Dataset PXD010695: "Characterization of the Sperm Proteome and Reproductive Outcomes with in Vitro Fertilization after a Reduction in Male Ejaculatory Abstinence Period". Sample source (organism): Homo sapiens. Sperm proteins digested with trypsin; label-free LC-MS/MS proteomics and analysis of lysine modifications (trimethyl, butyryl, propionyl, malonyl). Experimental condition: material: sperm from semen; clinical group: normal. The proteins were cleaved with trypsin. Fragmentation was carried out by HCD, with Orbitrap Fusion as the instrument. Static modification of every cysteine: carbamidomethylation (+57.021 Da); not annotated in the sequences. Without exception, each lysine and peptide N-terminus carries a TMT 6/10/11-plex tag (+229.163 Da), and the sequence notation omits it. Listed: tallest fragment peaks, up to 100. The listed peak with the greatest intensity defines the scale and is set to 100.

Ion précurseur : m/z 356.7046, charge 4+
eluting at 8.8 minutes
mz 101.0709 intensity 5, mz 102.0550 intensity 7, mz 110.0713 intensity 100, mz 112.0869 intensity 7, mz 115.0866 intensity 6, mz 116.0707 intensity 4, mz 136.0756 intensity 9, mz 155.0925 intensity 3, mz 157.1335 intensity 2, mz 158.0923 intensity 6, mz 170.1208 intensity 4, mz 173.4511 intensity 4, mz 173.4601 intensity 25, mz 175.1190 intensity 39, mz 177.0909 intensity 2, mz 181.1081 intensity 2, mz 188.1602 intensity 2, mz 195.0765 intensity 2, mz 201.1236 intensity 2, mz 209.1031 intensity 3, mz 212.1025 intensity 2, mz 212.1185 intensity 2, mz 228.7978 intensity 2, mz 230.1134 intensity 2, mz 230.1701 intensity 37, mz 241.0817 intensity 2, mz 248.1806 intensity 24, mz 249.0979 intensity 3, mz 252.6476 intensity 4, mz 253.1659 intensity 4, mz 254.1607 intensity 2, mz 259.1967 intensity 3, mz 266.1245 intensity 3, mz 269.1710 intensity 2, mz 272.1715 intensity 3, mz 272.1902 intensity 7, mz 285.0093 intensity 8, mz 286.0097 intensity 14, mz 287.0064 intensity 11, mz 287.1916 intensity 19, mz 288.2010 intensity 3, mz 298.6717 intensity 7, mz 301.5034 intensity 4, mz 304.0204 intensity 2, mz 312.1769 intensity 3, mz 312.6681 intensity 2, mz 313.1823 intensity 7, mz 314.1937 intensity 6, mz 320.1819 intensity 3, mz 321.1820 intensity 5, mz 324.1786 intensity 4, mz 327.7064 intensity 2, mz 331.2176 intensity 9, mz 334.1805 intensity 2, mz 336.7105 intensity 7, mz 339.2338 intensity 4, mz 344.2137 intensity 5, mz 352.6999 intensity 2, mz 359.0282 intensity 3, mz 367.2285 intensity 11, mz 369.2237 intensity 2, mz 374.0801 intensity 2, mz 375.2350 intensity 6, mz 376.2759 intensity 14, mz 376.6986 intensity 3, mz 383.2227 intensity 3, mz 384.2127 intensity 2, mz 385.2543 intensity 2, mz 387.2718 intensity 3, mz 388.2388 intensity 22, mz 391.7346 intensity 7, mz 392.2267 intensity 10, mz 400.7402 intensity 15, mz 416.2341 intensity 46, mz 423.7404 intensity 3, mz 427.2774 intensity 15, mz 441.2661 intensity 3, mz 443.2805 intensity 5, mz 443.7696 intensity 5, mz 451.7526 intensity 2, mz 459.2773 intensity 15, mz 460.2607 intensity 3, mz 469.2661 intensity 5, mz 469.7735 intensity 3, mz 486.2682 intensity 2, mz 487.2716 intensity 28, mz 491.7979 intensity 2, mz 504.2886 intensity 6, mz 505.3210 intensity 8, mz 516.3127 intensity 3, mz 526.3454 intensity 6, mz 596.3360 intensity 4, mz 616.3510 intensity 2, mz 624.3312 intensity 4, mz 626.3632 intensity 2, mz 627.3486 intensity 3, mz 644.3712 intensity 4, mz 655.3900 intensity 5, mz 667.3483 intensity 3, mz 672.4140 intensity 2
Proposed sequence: GEAHQEVLRR
How sure: confident, 99%
Other candidates: none found
Modified residues: only the fixed ones
Monoisotopic mass: 1422.7894 Da
Share of listed intensity explained: 60%
Source protein: Palmitoyltransferase ZDHHC2 (ZDHHC2, Q9UIJ5)
Observed mass: 1422.789 Da
Stretches of unproven order: V7-L8
Peak identities:
immonium Q	101.0709
immonium E	102.0550
immonium H	110.0713
immonium R-NH3	112.0869
y1-NH3	158.0923
y1	175.1190
int(AH-CO)	181.1081
int(AH)	209.1031
whole tag	230.1701
a1	259.1967
int(HQ)	266.1245
y4++	272.1902
b1	287.1916
b4++	312.6681
y7+++	313.1823
y2-NH3	314.1937
y5-H2O++	327.7064
y2	331.2176
y5++	336.7105
b5++	376.6986
a2	388.2388
y6-H2O++	391.7346
y6-NH3++	392.2267
y6++	400.7402
b2	416.2341
y3-NH3	427.2774
a3	459.2773
y7-H2O++	460.2607
y7++	469.2661
b3	487.2716
y4-NH3	526.3454
a4	596.3360
b4	624.3312
y5-NH3	655.3900
y5	672.4140